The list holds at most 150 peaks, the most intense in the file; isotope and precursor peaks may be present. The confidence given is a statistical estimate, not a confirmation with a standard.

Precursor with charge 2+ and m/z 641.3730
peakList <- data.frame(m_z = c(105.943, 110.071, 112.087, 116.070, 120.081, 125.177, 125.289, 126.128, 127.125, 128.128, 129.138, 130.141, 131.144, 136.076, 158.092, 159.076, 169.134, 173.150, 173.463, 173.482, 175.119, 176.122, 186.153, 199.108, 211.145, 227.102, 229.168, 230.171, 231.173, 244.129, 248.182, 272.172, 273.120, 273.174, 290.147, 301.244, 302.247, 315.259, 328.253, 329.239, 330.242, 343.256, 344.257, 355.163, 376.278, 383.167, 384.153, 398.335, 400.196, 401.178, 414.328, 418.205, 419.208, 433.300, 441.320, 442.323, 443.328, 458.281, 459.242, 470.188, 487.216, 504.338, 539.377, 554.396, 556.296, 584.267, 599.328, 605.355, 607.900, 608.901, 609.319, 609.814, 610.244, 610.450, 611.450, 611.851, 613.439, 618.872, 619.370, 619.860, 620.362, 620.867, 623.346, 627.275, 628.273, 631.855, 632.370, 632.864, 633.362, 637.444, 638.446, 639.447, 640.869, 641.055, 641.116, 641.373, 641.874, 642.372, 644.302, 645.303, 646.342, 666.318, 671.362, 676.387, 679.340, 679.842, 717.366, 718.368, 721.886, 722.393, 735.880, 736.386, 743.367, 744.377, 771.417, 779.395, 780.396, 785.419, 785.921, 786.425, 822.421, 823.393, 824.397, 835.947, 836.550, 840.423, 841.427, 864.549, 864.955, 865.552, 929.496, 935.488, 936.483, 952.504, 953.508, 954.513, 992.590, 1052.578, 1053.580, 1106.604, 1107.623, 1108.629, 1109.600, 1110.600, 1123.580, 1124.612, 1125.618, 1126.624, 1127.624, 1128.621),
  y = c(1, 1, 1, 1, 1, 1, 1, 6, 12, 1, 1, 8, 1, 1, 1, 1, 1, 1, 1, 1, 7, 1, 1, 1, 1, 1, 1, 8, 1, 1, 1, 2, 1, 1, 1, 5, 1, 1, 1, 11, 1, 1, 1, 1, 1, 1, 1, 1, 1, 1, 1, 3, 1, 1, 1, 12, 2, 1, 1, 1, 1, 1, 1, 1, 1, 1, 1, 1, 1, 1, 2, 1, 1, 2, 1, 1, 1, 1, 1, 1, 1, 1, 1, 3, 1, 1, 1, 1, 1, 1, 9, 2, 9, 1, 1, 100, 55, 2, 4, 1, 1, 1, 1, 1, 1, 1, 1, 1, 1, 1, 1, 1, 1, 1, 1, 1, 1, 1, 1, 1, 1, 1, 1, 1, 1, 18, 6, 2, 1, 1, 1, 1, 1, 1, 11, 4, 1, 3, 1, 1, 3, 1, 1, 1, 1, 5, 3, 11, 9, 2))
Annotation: 641.373 (precursor++) | 641.874 (precursor++ iso1) | 840.423 (y7) | 127.125 (reporter) | 442.323 (b2) | 329.239 (b1) | 953.508 (y8) | 638.446 (b4) | 130.141 (reporter) | 230.171 (tag ion) | 175.119 (y1) | 841.427 (y7 iso1) | 126.128 (reporter) | 301.244 (a1) | 954.513 (y8 iso1) | 644.302 (y5) | 627.275 (y5-NH3) | 1107.623 (b8) | 418.205 (y3) | 864.549 (b6) | 610.450 (a4) | 642.372 (precursor++ iso2) | 639.447 (b4 iso1) | 443.328 (b2 iso1) | 470.188 (internal PEQD) | 539.377 (b3) | 414.328 (a2) | 632.864 (precursor-NH3++) | 1108.629 (b8 iso1) | 330.242 (b1 iso1) | 227.102 (internal PE) | 355.163 (internal PEQ) | 632.370 (precursor-H2O++) | 645.303 (y5 iso1) | 823.393 (y7-NH3) | 401.178 (y3-NH3) | 936.483 (y8-NH3) | 865.552 (b6 iso1) | 128.128 (reporter) | 743.367 (y6) | 158.092 (y1-NH3) | 112.087 (R-NH3 immonium) | 628.273 (y5-NH3 iso1) | 836.550 (a6) | 231.173 (tag ion iso1) | 273.120 (y2-NH3) | 302.247 (a1 iso1) | 633.362 (precursor-NH3++ iso1) | 935.488 (y8-H2O) | 176.122 (y1 iso1) | 131.144 (reporter) | 290.147 (y2) | 419.208 (y3 iso1) | 611.450 (a4 iso1) | 824.397 (y7-NH3 iso1) | 744.377 (y6 iso1) | 211.145 (internal LP) | 400.196 (y3-H2O) | 129.138 (reporter) | 199.108 (internal PE-CO)
Proposed peptide: [TMT6plex]-VLPVPEQDR [near certain, 99%]
Formula: C54[13C]4H97N14[15N]O17 | Monoisotopic mass: 1280.7291 Da | Precursor error: +1.8 ppm | Intensity explained: 79% | Backbone bonds with an ion: 7 of 8 | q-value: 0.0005 | Source protein: CREG-like beta-barrel domain-containing protein (CHLRE_10g440700v5, A0A2K3DAH2) | Protein positions: 177-185

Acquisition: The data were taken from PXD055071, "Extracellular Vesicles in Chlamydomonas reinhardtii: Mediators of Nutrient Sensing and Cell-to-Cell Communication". Source species: Chlamydomonas reinhardtii. Experimental condition: material: extracellular vesicles from culture medium. Enzyme used for proteolysis: trypsin. Spectra from Orbitrap Fusion, fragmentation method HCD.